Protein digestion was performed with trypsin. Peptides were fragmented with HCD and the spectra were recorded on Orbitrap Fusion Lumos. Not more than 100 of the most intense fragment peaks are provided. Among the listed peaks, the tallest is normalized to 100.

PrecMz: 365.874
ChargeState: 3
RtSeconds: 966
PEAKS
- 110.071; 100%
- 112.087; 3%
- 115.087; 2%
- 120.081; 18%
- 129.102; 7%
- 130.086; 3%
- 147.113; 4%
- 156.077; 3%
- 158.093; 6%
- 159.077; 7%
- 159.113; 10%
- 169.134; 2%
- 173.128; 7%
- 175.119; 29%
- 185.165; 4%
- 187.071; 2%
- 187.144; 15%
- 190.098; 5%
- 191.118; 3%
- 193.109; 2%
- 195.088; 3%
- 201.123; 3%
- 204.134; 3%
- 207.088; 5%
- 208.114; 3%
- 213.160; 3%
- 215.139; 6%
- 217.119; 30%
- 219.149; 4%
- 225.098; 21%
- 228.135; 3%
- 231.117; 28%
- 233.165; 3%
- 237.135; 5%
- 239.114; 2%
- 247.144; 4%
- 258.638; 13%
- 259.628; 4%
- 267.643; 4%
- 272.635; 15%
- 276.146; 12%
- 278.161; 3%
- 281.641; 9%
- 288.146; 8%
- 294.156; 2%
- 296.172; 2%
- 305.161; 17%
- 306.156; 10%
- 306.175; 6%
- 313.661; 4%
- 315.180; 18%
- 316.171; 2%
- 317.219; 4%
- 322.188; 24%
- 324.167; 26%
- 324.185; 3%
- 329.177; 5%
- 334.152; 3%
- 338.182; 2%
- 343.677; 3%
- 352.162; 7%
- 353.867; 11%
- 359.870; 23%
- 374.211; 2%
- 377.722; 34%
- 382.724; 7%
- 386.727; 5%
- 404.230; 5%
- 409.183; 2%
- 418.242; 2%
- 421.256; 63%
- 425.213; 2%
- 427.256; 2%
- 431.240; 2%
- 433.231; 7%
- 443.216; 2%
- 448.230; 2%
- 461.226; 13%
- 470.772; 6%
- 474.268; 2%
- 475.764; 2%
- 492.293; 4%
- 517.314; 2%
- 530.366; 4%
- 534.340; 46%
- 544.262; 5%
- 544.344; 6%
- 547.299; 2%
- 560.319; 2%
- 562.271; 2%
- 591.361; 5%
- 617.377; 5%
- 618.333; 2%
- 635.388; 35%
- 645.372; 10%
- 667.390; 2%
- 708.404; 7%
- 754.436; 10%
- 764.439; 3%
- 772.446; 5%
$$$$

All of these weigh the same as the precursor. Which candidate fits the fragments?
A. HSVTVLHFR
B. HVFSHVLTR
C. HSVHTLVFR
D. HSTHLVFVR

Answer: C

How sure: confident, 99%
Peak annotations:
mz,ion
175.119,y1
322.188,y2
421.256,y3
534.340,y4
635.388,y5
772.446,y6
386.727,y6^2
225.098,b2
324.167,b3
461.226,b4
231.117,b4^2
562.271,b5
281.641,b5^2
338.182,b6^2
158.093,y1-NH3
305.161,y2-NH3
404.230,y3-NH3
517.314,y4-NH3
617.377,y5-H2O
754.436,y6-H2O
377.722,y6-H2O^2
427.256,y7-H2O^2
470.772,y8-H2O^2
207.088,b2-H2O
306.156,b3-H2O
443.216,b4-H2O
544.262,b5-H2O
272.635,b5-H2O^2
329.177,b6-H2O^2
296.172,a3
433.231,a4
359.870,precursor-H2O^3
185.165,internal-LV-CO
187.144,internal-TL-CO
213.160,internal-LV
215.139,internal-TL
219.149,internal-VF-CO
237.135,internal-VH
239.114,internal-HT
247.144,internal-VF
425.213,internal-SVHT
110.071,H immonium
112.087,R-NH3 immonium
120.081,F immonium